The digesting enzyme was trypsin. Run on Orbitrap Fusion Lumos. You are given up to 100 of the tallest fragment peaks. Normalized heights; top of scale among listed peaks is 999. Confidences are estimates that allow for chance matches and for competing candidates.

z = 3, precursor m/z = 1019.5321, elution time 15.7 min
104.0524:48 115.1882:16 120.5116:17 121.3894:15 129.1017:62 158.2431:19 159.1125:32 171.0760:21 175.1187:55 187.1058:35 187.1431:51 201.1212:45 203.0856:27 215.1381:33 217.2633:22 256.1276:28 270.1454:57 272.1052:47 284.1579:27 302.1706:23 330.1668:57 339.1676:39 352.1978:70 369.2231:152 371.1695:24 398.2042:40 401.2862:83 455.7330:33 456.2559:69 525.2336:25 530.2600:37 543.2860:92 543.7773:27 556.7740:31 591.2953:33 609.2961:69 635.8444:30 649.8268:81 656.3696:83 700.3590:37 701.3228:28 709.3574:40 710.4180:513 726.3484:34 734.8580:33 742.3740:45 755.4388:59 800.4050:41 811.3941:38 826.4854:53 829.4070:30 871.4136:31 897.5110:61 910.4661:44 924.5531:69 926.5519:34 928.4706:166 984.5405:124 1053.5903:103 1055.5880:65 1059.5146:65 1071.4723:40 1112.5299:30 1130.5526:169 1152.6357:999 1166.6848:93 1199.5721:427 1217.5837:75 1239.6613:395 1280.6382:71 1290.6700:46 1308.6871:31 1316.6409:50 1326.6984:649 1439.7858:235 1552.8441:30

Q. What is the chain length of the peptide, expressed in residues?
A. Number of residues: 31.

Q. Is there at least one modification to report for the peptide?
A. No, nothing to report.

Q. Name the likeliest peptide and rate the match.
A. KPSEQTASVMASVTSLLSSPASAAVLSSPPR
How sure: confident, 99%
Lower-ranked matches: none in contention

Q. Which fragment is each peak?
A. {"104.05": "immonium M", "159.11": "int(SV-CO)", "175.12": "y1", "187.11": "int(SV)", "201.12": "int(VT)", "203.09": "int(MA)", "256.13": "int(SPA)", "284.16": "int(TSL-H2O)", "302.17": "int(TSL)", "352.20": "y3-NH3", "369.22": "y3", "398.20": "int(PASAA)", "455.73": "b9-H2O++", "456.26": "y4", "530.26": "b10++", "543.29": "y5", "556.77": "b11-H2O++", "609.30": "b12++", "649.83": "b13-H2O++", "656.37": "y6", "700.36": "b14-H2O++", "709.36": "b14++", "742.37": "b7", "755.44": "y7", "800.41": "b16-H2O++", "811.39": "b8-H2O", "826.49": "y8", "829.41": "b8", "897.51": "y9", "910.47": "b9-H2O", "928.47": "b9", "984.54": "y10", "1055.59": "y11", "1059.51": "b10", "1112.53": "b11-H2O", "1130.55": "b11", "1152.64": "y12", "1199.57": "b12-H2O", "1217.58": "b12", "1239.66": "y13", "1308.69": "y14-H2O", "1316.64": "b13", "1326.70": "y14", "1439.79": "y15", "1552.84": "y16"}

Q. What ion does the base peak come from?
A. The annotation at m/z 1152.6357 is y12, which stands for the last 12 residues (PASAAVLSSPPR), charge 1+.

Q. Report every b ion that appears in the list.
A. b7, b8, b9, b10, b11, b12, b13 and b14.